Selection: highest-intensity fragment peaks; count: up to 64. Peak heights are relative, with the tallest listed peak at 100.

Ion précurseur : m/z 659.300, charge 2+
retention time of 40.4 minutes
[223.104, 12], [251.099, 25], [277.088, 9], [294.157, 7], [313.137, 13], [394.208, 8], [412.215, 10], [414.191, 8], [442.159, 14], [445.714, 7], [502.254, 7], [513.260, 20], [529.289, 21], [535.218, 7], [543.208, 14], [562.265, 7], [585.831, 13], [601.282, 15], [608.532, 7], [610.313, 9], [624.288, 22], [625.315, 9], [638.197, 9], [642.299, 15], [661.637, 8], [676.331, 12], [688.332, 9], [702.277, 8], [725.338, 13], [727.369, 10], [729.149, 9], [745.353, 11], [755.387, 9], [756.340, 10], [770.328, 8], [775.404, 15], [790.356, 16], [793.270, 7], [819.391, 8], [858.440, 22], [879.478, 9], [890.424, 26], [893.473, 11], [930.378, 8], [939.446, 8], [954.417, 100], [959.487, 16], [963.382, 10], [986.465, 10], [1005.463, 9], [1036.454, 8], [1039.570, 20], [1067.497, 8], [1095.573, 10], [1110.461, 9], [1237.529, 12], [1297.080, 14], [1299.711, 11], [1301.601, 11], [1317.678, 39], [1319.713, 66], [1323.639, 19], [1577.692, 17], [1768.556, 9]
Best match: SYLPSQVTEM[Oxidation]F
Estimated probability: 0.99
Theoretical neutral mass: 1316.5959 Da; Intensity explained: 33%; Bond coverage: 7 of 10; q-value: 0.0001; Protein match: WD repeat domain phosphoinositide-interacting protein 2 (WIPI2, Q9Y4P8); Protein's organism: Homo sapiens; Precursor neutral mass: 1316.585 Da; Residues whose order the peaks leave open: S1-Y2, P4-S5, M10-F11
Ion assignments: 954.417 (y(8)), 890.424 (y(8)-CH4SO), 251.099 (b(2)), 858.440 (b(8)-H2O), 513.260 (internal PSQVT), 642.299 (internal PSQVTE), 775.404 (b(7)), 442.159 (y(3)), 543.208 (y(4)), 676.331 (b(6)), 223.104 (a(2)), 412.215 (internal PSQV), 1005.463 (b(9)), 1067.497 (y(9)), 770.328 (y(6))

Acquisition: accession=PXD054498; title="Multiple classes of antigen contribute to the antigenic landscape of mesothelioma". Sample source (organism): Homo sapiens. Recorded for this sample: material: pleural effusion cells; clinical group: epithelioid malignant pleural mesothelioma; extract: HLA class I peptides (W6/32 immunoprecipitation). No enzymatic digestion preceded the measurement of these peptides. The instrument was Bruker Daltonics timsTOF series.